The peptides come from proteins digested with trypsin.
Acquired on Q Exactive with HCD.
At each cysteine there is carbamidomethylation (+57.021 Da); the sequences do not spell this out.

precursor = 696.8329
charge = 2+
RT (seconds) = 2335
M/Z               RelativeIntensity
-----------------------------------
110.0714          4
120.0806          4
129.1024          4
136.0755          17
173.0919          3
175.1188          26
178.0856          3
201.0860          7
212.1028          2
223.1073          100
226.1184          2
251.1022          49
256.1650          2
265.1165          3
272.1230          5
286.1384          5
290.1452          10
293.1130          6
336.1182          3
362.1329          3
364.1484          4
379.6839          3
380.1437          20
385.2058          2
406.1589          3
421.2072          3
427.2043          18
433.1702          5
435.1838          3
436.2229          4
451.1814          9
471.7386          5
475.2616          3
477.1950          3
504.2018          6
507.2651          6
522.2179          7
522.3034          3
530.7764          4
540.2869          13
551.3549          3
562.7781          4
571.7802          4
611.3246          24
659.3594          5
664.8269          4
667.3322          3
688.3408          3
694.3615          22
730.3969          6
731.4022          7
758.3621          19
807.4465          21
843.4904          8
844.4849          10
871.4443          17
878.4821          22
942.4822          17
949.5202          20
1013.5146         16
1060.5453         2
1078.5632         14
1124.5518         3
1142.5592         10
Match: SYEAALM(ox)ALHDR - 99%
Calculated monoisotopic mass: 1391.6503 Da
Intensity explained: 86%
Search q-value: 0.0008
Precursor neutral mass: 1391.651 Da
Specificity: one end was not made by the enzyme
Order not fixed by the main ion series: S1-Y2
Matched peaks: 110.0714 is H immonium | 136.0755 is Y immonium | 173.0919 is internal EA-CO | 175.1188 is y1 | 201.0860 is internal EA | 223.1073 is a2 | 251.1022 is b2 | 256.1650 is internal AAL | 265.1165 is internal YE-CO | 272.1230 is internal EAA | 290.1452 is y2 | 293.1130 is internal YE | 362.1329 is b3-H2O | 364.1484 is internal YEA | 379.6839 is y6++ | 380.1437 is b3 | 385.2058 is internal EAAL | 427.2043 is y3 | 433.1702 is b4-H2O | 435.1838 is internal YEAA | 436.2229 is y7++ | 451.1814 is b4 | 471.7386 is y8++ | 475.2616 is y9-CH4SO++ | 507.2651 is y9++ | 522.2179 is b5 | 540.2869 is y4 | 562.7781 is y10-H2O++ | 571.7802 is y10++ | 611.3246 is y5 | 664.8269 is precursor-CH4SO++ | 694.3615 is y6-CH4SO | 758.3621 is y6 | 807.4465 is y7-CH4SO | 871.4443 is y7 | 878.4821 is y8-CH4SO | 942.4822 is y8 | 949.5202 is y9-CH4SO | 1013.5146 is y9 | 1078.5632 is y10-CH4SO | 1124.5518 is y10-H2O | 1142.5592 is y10